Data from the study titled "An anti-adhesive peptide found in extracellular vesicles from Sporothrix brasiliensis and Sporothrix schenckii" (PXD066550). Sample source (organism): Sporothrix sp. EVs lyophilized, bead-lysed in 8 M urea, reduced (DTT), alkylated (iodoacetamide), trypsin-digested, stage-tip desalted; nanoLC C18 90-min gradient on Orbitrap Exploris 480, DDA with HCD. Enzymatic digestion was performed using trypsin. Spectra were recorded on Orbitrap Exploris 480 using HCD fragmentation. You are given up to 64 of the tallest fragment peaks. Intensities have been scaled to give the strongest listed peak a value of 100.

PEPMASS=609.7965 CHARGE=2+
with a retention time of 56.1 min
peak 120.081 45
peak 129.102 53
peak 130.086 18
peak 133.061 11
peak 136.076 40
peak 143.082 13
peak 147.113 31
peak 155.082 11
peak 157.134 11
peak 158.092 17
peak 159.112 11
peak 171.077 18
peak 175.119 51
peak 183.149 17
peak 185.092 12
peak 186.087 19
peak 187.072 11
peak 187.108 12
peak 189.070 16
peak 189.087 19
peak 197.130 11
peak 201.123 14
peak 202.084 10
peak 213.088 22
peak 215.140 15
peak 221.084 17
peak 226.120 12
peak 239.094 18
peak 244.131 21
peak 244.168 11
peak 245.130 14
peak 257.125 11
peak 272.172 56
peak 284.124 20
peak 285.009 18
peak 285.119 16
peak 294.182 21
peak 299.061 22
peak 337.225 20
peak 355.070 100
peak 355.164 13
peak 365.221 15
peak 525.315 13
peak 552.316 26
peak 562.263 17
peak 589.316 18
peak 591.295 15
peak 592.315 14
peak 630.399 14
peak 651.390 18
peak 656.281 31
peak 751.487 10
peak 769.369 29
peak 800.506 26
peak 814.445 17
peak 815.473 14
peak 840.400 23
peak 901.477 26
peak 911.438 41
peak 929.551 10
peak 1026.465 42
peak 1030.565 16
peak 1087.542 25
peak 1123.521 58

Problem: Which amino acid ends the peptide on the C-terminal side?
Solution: Arginine, R.

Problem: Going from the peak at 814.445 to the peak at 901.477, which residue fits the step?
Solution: The step is 87.032; serine (S) has residue mass 87.032 and matches it.

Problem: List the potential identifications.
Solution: MGESYVYLTR - confident, 99%

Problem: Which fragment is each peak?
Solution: Y immonium at 136.076, y1-NH3 at 158.092, y1 at 175.119, b2 at 189.070, y4 at 552.316, y5 at 651.390, y6 at 814.445, y7 at 901.477, b9-H2O at 1026.465, y9 at 1087.542